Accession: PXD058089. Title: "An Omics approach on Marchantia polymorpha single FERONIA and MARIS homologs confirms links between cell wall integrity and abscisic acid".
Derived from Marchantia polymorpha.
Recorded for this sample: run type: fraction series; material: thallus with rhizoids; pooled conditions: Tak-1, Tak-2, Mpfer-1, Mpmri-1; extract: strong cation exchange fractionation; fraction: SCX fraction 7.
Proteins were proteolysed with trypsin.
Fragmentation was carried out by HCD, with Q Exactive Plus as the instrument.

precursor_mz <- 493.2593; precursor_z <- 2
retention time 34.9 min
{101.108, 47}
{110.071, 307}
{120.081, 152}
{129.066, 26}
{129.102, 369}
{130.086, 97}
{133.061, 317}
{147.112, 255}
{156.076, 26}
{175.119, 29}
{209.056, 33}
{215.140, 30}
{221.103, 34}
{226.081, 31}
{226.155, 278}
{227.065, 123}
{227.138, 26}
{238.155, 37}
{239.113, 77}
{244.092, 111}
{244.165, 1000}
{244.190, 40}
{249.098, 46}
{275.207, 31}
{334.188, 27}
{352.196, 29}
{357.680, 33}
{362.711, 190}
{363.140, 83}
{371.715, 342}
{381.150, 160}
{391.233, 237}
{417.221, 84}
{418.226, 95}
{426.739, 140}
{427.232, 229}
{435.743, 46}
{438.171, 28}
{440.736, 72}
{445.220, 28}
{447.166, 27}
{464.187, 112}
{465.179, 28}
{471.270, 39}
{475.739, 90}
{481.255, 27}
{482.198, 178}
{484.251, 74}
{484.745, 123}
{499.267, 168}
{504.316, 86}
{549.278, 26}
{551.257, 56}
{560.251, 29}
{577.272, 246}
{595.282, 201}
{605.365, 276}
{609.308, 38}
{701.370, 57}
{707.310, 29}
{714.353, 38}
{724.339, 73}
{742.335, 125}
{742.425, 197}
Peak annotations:
101.108,Imm-K
110.071,Imm-H
120.081,Imm-F
129.102,y1-H2O
130.086,y1-NH3
147.112,y1
215.140,int. TI
221.103,int. HT-H2O
226.081,b2-H2O
226.155,y2-H2O
227.065,b2-NH3
227.138,y2-NH3
239.113,int. HT
244.092,b2
244.165,y2
334.188,int. HTI-H2O
352.196,int. HTI
362.711,y6-H2O²⁺
363.140,b3-H2O
371.715,y6²⁺
381.150,b3
391.233,y3
426.739,y7-H2O²⁺
427.232,y7-NH3²⁺
435.743,y7²⁺
464.187,b4-H2O
482.198,b4
484.251,prec-H2O²⁺
484.745,prec-NH3²⁺
499.267,int. HTIF
504.316,y4
577.272,b5-H2O
595.282,b5
605.365,y5
724.339,b6-H2O
742.425,y6
Call: DQHTIFPK [very high, 99%]
PTMs: none
Elemental formula: C45H68N12O13
Cleavages seen: 7 of 7
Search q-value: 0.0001
Protein: Bet v I/Major latex protein domain-containing protein (AXG93_4776s1190, A0A176VUB5)
Residues: 23-30
Taxon: Marchantia polymorpha